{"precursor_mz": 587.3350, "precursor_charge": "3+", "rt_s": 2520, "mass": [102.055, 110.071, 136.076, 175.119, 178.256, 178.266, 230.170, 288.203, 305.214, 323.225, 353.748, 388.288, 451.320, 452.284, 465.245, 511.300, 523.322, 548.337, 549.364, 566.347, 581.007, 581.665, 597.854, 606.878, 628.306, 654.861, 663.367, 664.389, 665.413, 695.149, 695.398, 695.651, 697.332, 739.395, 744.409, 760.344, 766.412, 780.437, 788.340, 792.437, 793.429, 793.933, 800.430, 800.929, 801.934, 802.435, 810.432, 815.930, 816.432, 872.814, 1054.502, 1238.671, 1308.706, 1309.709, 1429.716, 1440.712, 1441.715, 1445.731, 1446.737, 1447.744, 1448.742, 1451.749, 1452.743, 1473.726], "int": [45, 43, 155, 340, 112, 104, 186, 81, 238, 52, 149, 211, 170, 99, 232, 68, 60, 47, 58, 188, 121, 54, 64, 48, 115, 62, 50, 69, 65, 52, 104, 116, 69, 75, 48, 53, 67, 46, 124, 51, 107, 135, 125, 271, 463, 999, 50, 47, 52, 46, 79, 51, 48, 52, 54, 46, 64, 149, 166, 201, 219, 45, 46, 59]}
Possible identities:
* [TMTpro]-FASEAEDK[TMTpro]VR (confidence 99%)
Mods: a TMTpro tag on the N-terminus and a TMTpro tag on K8
Molecular formula: C65[13C]14H128N16[15N]4O24
Monoisotopic mass: 1758.9761 Da
Precursor mass error: +4.0 ppm
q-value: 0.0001
Source protein: Leucine--tRNA ligase, cytoplasmic (Lars1, Q8BMJ2)
Neutral mass: 1758.983 Da
Stretches of unproven order: S3-E4, E6-D7, K8-V9
Interpreted peaks:
- 175.119: y1
- 353.748: y3 2+
- 511.300: y6 2+
- 1308.706: y9
- 654.861: y9 2+
- 452.284: b1
- 523.322: b2
- 739.395: b4
- 810.432: b5
- 1054.502: b7
- 102.055: imm. E
- 305.214: intact tag
- 1309.709: y9 M+1

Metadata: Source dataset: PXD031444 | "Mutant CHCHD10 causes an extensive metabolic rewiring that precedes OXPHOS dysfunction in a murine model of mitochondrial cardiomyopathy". The material is from Mus musculus. Sample details: material: heart. The protein sample was treated with trypsin for digestion. Mass spectrometer: Orbitrap Fusion Lumos. Fragmentation method: HCD.